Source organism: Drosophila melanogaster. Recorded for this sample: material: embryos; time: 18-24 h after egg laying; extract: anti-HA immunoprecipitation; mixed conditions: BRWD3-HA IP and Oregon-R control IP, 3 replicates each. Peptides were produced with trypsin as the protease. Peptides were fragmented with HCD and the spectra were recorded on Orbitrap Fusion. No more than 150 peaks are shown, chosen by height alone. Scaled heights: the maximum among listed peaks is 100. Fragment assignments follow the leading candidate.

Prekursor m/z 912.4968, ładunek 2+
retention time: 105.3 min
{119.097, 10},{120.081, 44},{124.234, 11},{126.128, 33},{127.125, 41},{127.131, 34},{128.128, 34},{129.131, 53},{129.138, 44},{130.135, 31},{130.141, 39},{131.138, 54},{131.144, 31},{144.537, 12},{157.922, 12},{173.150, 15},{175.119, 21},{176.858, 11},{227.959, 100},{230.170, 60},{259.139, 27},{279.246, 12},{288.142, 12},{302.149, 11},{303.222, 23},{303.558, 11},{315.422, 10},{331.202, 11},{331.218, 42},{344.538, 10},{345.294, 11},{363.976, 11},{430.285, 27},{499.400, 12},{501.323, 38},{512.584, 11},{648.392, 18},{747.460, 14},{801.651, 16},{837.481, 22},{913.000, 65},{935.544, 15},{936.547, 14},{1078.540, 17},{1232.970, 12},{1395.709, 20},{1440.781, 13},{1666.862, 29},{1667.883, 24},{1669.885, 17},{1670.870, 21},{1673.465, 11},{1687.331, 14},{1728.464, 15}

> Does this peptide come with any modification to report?
Yes, report a TMT 6/10/11-plex tag on the N-terminus.

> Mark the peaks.
175.119 [y1+ +R] | 331.218 [b1+ +(+229.16)-T] | 430.285 [b2+ +V] | 501.323 [b3+ +A] | 648.392 [b4+ +F] | 747.460 [b5+ +V] | 935.544 [b7+ +ST] | 259.139 [y2-NH3+] | 303.222 [a1+] | 120.081 [immonium F] | 230.170 [whole tag] | 126.128 [reporter ion] | 127.125 [reporter ion] | 127.131 [reporter ion] | 128.128 [reporter ion] | 129.131 [reporter ion] | 129.138 [reporter ion] | 130.135 [reporter ion] | 130.141 [reporter ion] | 131.138 [reporter ion] | 131.144 [reporter ion] | 936.547 [b7+ isotope]

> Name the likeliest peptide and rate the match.
1. (+229.16)-TVAFVSTFATFFTR: near certain, 99%

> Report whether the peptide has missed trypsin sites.
No, none.

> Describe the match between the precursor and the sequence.
A theoretical m/z of 912.4983 puts the error at -1.7 ppm.

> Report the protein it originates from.
transketolase (Tkt, Q9VHN7), residues 386 to 399.

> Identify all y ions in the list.
y1.